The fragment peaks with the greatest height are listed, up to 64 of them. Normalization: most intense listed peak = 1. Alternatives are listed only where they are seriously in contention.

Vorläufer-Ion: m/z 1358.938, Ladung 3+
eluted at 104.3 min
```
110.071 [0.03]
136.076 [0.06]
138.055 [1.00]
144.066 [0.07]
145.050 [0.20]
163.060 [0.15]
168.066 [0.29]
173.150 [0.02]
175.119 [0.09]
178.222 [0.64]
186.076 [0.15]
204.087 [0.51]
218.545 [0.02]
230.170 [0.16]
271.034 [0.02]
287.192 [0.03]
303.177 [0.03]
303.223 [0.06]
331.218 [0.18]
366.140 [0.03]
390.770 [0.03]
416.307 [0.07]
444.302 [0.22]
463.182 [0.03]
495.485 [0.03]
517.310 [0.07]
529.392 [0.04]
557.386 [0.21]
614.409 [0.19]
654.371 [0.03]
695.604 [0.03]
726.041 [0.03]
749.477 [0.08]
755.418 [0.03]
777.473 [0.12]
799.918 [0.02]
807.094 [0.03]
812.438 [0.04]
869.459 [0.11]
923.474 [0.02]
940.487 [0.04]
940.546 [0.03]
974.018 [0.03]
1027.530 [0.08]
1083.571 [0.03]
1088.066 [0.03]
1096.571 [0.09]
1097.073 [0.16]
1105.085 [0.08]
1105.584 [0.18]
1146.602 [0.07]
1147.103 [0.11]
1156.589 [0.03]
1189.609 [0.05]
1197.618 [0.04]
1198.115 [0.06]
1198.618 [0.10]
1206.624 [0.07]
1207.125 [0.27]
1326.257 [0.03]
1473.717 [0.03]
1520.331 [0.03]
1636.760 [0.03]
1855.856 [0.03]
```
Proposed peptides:
1. [TMT6plex]-TLLGYYN[Glycan:HexNAc2Hex9]QSAGGTHTIQR via the M+1 peak | 90%
Mods: a TMT 6/10/11-plex tag on the N-terminus and an N-glycan of composition HexNAc2Hex9 on N7; Elemental formula: C164[13C]4H270N29[15N]O85; Cleavages seen: 13 of 17; Source protein: MHC class I L-q alpha-chain gene (H2 haplotype), exons 1-3 (Q31151); Organism: Mus musculus; Order taken from the database: Y6-Q8, S9-A10, T15-I16
What each peak is: 110.071 = immonium H; 136.076 = immonium Y; 138.055 = oxonium HexNAc fragment; 144.066 = oxonium HexNAc fragment; 168.066 = oxonium HexNAc-2H2O; 175.119 = y1+; 186.076 = oxonium HexNAc-H2O; 204.087 = oxonium HexNAc; 230.170 = whole tag; 303.177 = y2+; 303.223 = a1+; 331.218 = b1+; 366.140 = oxonium HexHexNAc; 416.307 = a2+; 444.302 = b2+; 517.310 = y4+; 529.392 = a3+; 557.386 = b3+; 614.409 = b4+; 654.371 = y5+; 749.477 = a5+; 755.418 = y6+; 777.473 = b5+; 812.438 = y7+; 869.459 = y8+; 923.474 = y9-NH3+; 1027.530 = y10+; 1105.085 = Y0++; 1105.584 = Y0++ iso1; 1206.624 = Y1++; 1207.125 = Y1++ iso1

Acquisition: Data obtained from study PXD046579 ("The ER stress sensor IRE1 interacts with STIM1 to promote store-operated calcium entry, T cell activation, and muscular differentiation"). The biological source of the sample is Mus musculus. The sample was digested using trypsin. Spectra from Orbitrap Fusion Lumos, fragmentation method HCD.